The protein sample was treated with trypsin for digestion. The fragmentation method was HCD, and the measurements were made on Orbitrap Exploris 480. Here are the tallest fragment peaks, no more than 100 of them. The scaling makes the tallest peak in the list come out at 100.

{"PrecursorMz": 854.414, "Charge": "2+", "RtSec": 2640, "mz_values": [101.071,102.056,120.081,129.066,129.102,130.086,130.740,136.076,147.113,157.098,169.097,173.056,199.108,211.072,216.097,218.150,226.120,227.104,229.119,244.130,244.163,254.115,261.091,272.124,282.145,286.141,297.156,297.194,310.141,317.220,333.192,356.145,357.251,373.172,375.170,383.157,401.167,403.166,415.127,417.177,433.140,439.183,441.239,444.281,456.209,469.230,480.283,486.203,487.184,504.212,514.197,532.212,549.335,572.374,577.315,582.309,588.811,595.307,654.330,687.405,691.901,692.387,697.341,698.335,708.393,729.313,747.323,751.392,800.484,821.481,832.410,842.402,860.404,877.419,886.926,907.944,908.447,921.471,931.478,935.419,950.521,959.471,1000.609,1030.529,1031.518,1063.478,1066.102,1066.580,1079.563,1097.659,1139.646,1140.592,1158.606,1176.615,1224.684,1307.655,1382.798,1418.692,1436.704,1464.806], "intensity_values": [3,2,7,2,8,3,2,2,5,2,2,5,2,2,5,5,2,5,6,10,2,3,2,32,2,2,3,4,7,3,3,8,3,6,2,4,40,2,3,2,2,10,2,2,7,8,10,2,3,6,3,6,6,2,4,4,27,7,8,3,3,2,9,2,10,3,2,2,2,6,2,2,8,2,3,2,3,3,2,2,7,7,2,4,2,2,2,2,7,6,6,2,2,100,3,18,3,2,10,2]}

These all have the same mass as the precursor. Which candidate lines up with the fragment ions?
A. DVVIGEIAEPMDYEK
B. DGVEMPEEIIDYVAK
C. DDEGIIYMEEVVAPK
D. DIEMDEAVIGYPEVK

Answer: B, DGVEMPEEIIDYVAK.

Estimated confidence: very high, 99%
Identified fragments:
147.113 → y1
218.150 → y2
317.220 → y3
480.283 → y4
595.307 → y5
708.393 → y6
821.481 → y7
950.521 → y8
1079.563 → y9
1176.615 → y10
588.811 → y10^2+
1307.655 → y11
654.330 → y11^2+
1436.704 → y12
173.056 → b2
272.124 → b3
401.167 → b4
532.212 → b5
129.102 → y1-H2O
130.086 → y1-NH3
1158.606 → y10-H2O
1418.692 → y12-H2O
254.115 → b3-H2O
383.157 → b4-H2O
514.197 → b5-H2O
244.130 → a3
373.172 → a4
504.212 → a5
157.098 → int GV
199.108 → int PE-CO
227.104 → int PE
229.119 → int VE
261.091 → int EM
286.141 → int GVE
356.145 → int PEE
469.230 → int PEEI
487.184 → int EMPE
582.309 → int PEEII
697.341 → int PEEIID
102.056 → imm E
136.076 → imm Y